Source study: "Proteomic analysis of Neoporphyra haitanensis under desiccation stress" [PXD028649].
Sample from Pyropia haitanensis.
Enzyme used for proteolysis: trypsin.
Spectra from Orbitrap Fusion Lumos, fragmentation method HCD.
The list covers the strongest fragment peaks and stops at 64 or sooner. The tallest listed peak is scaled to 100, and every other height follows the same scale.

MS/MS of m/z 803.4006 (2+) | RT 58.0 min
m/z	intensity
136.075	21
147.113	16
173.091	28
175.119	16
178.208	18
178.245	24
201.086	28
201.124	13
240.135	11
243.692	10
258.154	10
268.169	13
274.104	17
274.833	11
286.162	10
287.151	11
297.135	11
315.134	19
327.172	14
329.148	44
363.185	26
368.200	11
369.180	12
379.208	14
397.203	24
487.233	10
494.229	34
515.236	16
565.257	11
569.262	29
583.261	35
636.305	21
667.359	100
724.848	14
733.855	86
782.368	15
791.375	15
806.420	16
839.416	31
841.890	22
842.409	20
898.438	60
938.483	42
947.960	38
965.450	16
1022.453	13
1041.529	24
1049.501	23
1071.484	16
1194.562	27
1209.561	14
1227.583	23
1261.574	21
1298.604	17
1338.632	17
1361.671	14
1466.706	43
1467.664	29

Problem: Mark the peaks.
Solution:
mz,ion
175.12,y1
667.36,y5
782.37,y6
839.42,y7
938.48,y8
397.20,b4
569.26,b6
494.23,b5-H2O
806.42,b9-H2O
268.17,a3
274.10,internal TDG
369.18,internal VGDP

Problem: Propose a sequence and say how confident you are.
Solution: (-17.03)-QAITDGVVGDPFTFR (confidence 0.99)

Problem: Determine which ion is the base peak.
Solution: m/z 667.359: y5, the last 5 residues (PFTFR), charge 1+.

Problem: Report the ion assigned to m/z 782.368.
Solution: The peak at m/z 782.368 is y6: the last 6 residues (DPFTFR), charge 1+.